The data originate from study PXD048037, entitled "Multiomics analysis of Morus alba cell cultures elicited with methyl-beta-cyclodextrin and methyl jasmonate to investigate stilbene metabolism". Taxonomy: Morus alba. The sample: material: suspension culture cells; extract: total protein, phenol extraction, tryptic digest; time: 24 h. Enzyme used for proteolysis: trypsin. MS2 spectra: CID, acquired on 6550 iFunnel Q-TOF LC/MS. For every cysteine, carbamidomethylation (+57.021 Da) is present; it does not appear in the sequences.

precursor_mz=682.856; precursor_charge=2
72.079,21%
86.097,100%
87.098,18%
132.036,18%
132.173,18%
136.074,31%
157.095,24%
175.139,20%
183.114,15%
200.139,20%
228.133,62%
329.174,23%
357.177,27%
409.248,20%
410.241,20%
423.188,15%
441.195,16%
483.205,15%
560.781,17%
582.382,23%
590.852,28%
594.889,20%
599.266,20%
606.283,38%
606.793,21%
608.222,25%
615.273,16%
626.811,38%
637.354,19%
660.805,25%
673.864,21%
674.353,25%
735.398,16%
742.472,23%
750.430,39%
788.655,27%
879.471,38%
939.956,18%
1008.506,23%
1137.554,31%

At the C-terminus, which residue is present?
That is lysine (K).

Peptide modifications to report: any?
No, none to report.

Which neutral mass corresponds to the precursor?
With 1.00728 as the proton mass, (m/z − 1.00728) × 2 = 1363.697 Da.

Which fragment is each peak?
72.079 (immonium V), 86.097 (immonium L/I), 136.074 (immonium Y), 200.139 (a2), 228.133 (b2), 329.174 (a3), 357.177 (b3), 409.248 (y3), 560.781 (y9-NH3(2+)), 615.273 (b5), 637.354 (y5), 750.430 (y6), 879.471 (y7), 1008.506 (y8), 1137.554 (y9)

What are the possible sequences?
* LNEEEIVEYVK (secure)

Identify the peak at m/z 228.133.
m/z 228.133 is b2: the first 2 residues (LN), charge 1+.

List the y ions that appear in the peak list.
y3, y5, y6, y7, y8 and y9.

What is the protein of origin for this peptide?
Malic enzyme (L484_023897, W9RFX4, Morus notabilis), residues 632 to 642.

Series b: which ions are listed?
b2, b3 and b5.